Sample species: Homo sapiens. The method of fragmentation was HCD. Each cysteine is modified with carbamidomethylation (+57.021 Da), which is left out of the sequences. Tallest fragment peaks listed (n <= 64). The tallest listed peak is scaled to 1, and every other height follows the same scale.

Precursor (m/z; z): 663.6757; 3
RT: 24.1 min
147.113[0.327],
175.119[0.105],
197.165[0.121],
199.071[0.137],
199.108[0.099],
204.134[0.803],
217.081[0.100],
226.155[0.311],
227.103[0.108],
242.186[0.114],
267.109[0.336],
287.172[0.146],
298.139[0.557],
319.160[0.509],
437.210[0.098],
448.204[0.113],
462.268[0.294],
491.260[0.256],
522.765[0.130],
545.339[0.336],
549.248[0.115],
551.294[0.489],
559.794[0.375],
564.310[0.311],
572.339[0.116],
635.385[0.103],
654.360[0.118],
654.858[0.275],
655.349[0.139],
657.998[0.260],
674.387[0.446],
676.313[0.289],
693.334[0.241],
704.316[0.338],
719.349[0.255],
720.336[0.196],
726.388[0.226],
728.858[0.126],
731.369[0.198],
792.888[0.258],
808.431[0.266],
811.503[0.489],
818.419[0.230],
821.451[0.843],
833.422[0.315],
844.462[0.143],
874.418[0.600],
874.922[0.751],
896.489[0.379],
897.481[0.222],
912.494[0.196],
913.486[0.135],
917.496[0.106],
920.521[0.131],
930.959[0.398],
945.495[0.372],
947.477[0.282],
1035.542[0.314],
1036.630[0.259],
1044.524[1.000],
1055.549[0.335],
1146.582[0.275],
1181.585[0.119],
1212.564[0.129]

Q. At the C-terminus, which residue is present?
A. It is lysine (K).

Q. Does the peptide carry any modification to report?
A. Yes. To be listed: deamidation on N16.

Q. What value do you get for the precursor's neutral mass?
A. M = (m/z − 1.00728) × 3 = 1988.005 Da.

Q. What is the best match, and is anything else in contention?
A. KLYGAQFHPEVGLTEN(deam)GK
Confidence: 99%

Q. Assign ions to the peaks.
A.
ion	m/z
y1+	147.113
y2+	204.134
b2+	242.186
y3+	319.160
y4+	448.204
b4+	462.268
y10++	522.765
y5+	549.248
precursor-NH3+++	657.998
y7+	719.349
y13-NH3++	720.336
y13++	728.858
y15++	792.888
b7+	808.431
y8+	818.419
y16++	874.418
y16++ 13C	874.922
a8+	917.496
y17++	930.959
b8+	945.495
y9+	947.477
y10+	1044.524
y11+	1181.585

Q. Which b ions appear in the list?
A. b2, b4, b7 and b8.